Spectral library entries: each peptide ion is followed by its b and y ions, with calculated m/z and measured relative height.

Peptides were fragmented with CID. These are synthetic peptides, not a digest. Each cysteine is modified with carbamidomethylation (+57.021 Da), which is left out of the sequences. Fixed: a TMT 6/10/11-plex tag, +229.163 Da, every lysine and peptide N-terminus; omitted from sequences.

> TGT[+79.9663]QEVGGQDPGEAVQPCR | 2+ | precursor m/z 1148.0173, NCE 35
[432.202, 3] <y3>;
[560.261, 3] <y4>;
[569.253, 1] <b3>;
[659.329, 2] <y5>;
[730.366, 6] <y6>;
[799.865, 1] <y15(2+)>;
[826.355, 4] <b5>;
[859.409, 2] <y7>;
[863.894, 2] <y16(2+)>;
[925.423, 7] <b6>;
[982.444, 2] <b7>;
[1013.483, 100] <y9>;
[1039.466, 1] <b8>;
[1128.510, 3] <y10>;
[1167.524, 3] <b9>;
[1282.551, 42] <b10>;
[1313.590, 2] <y12>;
[1370.612, 7] <y13>;
[1469.680, 3] <y14>;
[1565.668, 1] <b13>;
[1598.723, 1] <y15>;
[1726.781, 4] <y16>;
[1735.774, 2] <b15>;
[1863.832, 2] <b16>

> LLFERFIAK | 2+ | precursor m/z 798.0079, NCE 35
[343.254, 69] <b1>;
[376.276, 75] <y1>;
[432.287, 46] <y5(2+)>;
[444.779, 10] <b5(2+)>;
[447.313, 60] <y2>;
[456.338, 61] <b2>;
[496.808, 4] <y6(2+)>;
[518.313, 6] <b6(2+)>;
[560.397, 40] <y3>;
[570.342, 12] <y7(2+)>;
[574.855, 20] <b7(2+)>;
[603.407, 44] <b3>;
[610.374, 19] <b8(2+)>;
[626.884, 22] <y8(2+)>;
[707.465, 85] <y4>;
[732.449, 100] <b4>;
[863.566, 94] <y5>;
[888.550, 36] <b5>;
[992.609, 22] <y6>;
[1035.619, 14] <b6>;
[1139.677, 43] <y7>;
[1148.703, 25] <b7>;
[1219.740, 53] <b8>;
[1252.761, 60] <y8>

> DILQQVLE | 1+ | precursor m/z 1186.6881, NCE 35
[345.197, 5] <b1>;
[458.281, 11] <b2>;
[571.365, 18] <b3>;
[699.424, 29] <b4>;
[827.482, 74] <b5>;
[926.551, 100] <b6>;
[1039.635, 78] <b7>

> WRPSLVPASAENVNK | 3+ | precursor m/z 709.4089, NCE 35
[286.679, 1] <b2(2+)>;
[376.276, 35] <y1>;
[378.721, 2] <b4(2+)>;
[416.250, 2] <b1>;
[435.263, 8] <b5(2+)>;
[484.798, 20] <b6(2+)>;
[490.319, 60] <y2>;
[495.775, 3] <y7(2+)>;
[531.293, 1] <y8(2+)>;
[533.324, 6] <b7(2+)>;
[568.843, 20] <b8(2+)>;
[572.351, 7] <b2>;
[579.819, 10] <y9(2+)>;
[589.387, 27] <y3>;
[612.359, 32] <b9(2+)>;
[629.354, 4] <y10(2+)>;
[647.877, 32] <b10(2+)>;
[669.403, 8] <b3>;
[685.896, 16] <y11(2+)>;
[712.398, 8] <b11(2+)>;
[756.435, 2] <b4>;
[769.420, 100] <b12(2+)>;
[777.938, 4] <y13(2+)>;
[818.954, 61] <b13(2+)>;
[832.473, 20] <y5>;
[855.989, 5] <y14(2+)>;
[869.519, 9] <b5>;
[875.976, 15] <b14(2+)>;
[903.510, 8] <y6>;
[968.588, 46] <b6>;
[990.542, 10] <y7>;
[1061.579, 4] <y8>;
[1136.678, 5] <b8>;
[1158.632, 11] <y9>;
[1223.710, 3] <b9>;
[1294.747, 3] <b10>;
[1423.790, 3] <b11>;
[1537.832, 1] <b12>

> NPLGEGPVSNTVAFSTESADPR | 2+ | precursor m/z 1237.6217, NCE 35
[344.213, 5] <b1>;
[387.199, 4] <y3>;
[441.266, 5] <b2>;
[458.236, 4] <y4>;
[545.268, 21] <y5>;
[554.350, 25] <b3>;
[590.286, 11] <y11(2+)>;
[611.371, 21] <b4>;
[640.810, 4] <y12(2+)>;
[674.310, 11] <y6>;
[740.414, 100] <b5>;
[741.347, 21] <y14(2+)>;
[775.358, 7] <y7>;
[790.881, 4] <y15(2+)>;
[797.435, 33] <b6>;
[839.408, 7] <y16(2+)>;
[862.390, 30] <y8>;
[867.918, 12] <y17(2+)>;
[932.440, 14] <y18(2+)>;
[960.950, 7] <y19(2+)>;
[993.557, 53] <b8>;
[1009.458, 25] <y9>;
[1066.019, 42] <y21(2+)>;
[1080.496, 56] <y10>;
[1179.564, 25] <y11>;
[1194.632, 42] <b10>;
[1280.612, 19] <y12>;
[1295.679, 32] <b11>;
[1394.748, 58] <b12>;
[1465.785, 19] <b13>;
[1481.687, 21] <y14>;
[1612.853, 33] <b14>;
[1677.808, 28] <y16>;
[1699.885, 23] <b15>;
[1734.829, 56] <y17>;
[1800.933, 12] <b16>;
[1863.872, 11] <y18>;
[1920.893, 28] <y19>;
[1929.976, 18] <b17>

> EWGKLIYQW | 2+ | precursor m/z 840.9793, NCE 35
[333.156, 1] <y2>;
[359.213, 7] <b1>;
[480.289, 9] <b4(2+)>;
[496.219, 1] <y3>;
[536.831, 26] <b5(2+)>;
[545.292, 5] <b2>;
[593.373, 34] <b6(2+)>;
[602.314, 2] <b3>;
[609.303, 3] <y4>;
[661.877, 2] <y8(2+)>;
[674.905, 29] <b7(2+)>;
[722.387, 2] <y5>;
[738.934, 100] <b8(2+)>;
[959.571, 5] <b4>;
[1072.656, 7] <b5>;
[1079.645, 2] <y6>;
[1136.667, 6] <y7>;
[1185.740, 12] <b6>;
[1322.746, 7] <y8>;
[1348.803, 7] <b7>

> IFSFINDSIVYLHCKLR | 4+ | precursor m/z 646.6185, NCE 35
[314.855, 1] <y5(3+)>;
[343.254, 5] <b1>;
[403.249, 7] <y4(2+)>;
[406.904, 3] <y7(3+)>;
[439.927, 12] <y8(3+)>;
[471.779, 22] <y5(2+)>;
[477.622, 5] <y9(3+)>;
[490.323, 8] <b2>;
[506.632, 14] <y10(3+)>;
[528.321, 13] <y6(2+)>;
[544.975, 8] <y11(3+)>;
[577.355, 41] <b3>;
[582.989, 46] <y12(3+)>;
[609.853, 83] <y7(2+)>;
[620.684, 11] <y13(3+)>;
[659.387, 100] <y8(2+)>;
[669.706, 1] <y14(3+)>;
[698.717, 1] <y15(3+)>;
[715.929, 59] <y9(2+)>;
[724.423, 74] <b4>;
[759.445, 38] <y10(2+)>;
[766.090, 2] <b15(3+)>;
[803.785, 5] <b16(3+)>;
[816.958, 32] <y11(2+)>;
[837.507, 36] <b5>;
[873.980, 95] <y12(2+)>;
[889.988, 4] <b13(2+)>;
[930.522, 5] <y13(2+)>;
[951.550, 4] <b6>;
[1066.577, 3] <b7>;
[1153.609, 5] <b8>;
[1266.693, 2] <b9>